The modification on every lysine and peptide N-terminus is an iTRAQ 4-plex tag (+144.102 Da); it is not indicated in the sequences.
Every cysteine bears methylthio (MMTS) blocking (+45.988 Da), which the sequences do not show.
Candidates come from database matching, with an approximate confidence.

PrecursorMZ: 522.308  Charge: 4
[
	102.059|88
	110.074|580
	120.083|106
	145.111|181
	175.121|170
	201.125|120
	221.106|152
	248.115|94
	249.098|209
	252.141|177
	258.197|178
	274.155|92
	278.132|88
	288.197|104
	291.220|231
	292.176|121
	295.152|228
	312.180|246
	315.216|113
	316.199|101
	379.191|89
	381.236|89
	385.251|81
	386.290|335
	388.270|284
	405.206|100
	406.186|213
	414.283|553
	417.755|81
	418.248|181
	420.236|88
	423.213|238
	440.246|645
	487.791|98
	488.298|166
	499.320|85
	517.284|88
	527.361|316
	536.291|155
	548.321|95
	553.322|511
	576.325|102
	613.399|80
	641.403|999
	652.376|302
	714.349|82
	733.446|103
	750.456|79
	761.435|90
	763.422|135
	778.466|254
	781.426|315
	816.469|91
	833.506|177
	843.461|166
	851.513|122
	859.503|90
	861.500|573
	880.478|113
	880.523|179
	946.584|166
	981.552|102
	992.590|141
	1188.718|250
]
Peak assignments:
y1 +R 175.121
y2 +H 312.180
y4 +LQ 553.322
y5 +V 652.376
y6 +E 781.426
y8 +TV 981.552
b1 +L 258.197
b2 +G 315.216
b3 +V 414.283
b4 +I 527.361
b5 +N 641.403
b6 +H 778.466
b8 +TL 992.590
y2-17 295.152
y3-17 423.213
y4-17 536.291
y6-18 763.422
b6-17 761.435
b7-18 861.500
b8-18(2+) 487.791
b8-17(2+) 488.298
b10-18 1188.718
a3 386.290
Imm-H 110.074
whole tag 145.111
Top hit: LGVINHTLLTVEVLQHR
Match confidence: confident
Modifications: only the fixed ones; Elemental formula: C91[13C]3H160N27[15N]O25; Theoretical neutral mass: 2085.2180 Da; Intensity explained: 57%; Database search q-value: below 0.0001; Measured neutral mass: 2085.203 Da; Residues the ladder does not order: T7-L8, T10-V11, L14-Q15

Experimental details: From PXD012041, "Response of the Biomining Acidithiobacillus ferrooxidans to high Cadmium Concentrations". The sample comes from Acidithiobacillus ferrooxidans ATCC 53993. Recorded for this sample: strain: ATCC 53993; material: cells; itraq mix: control (114), adapted to 100 mM CdSO4 (115), 60 min shock in 75 mM CdSO4 (116). The sample was digested using trypsin. For these measurements the instrument was TripleTOF 5600.